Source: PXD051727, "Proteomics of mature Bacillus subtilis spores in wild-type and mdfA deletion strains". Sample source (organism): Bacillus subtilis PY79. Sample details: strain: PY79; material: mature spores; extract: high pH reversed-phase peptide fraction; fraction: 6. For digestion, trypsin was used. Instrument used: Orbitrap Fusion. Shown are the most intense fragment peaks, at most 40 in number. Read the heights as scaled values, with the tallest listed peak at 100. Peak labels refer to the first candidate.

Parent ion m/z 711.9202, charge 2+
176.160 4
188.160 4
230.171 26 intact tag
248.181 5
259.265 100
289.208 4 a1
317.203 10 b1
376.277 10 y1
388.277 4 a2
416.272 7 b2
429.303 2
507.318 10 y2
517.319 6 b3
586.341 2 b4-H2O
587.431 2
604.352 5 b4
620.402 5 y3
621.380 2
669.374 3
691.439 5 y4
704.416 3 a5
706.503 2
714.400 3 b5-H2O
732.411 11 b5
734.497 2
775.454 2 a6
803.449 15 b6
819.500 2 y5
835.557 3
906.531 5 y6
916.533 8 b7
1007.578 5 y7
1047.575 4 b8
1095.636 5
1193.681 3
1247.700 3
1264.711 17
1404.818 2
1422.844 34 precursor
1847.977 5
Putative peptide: (tmt)-SVTSQAIMK(tmt) (prob. 0.99)
Modifications: a TMT 6/10/11-plex tag on the N-terminus and a TMT 6/10/11-plex tag on K9
Theoretical neutral mass: 1421.8318 Da
Intensity explained: 53%
Backbone bonds with an ion: 8 of 8
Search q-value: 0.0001
Residues the ladder does not order: none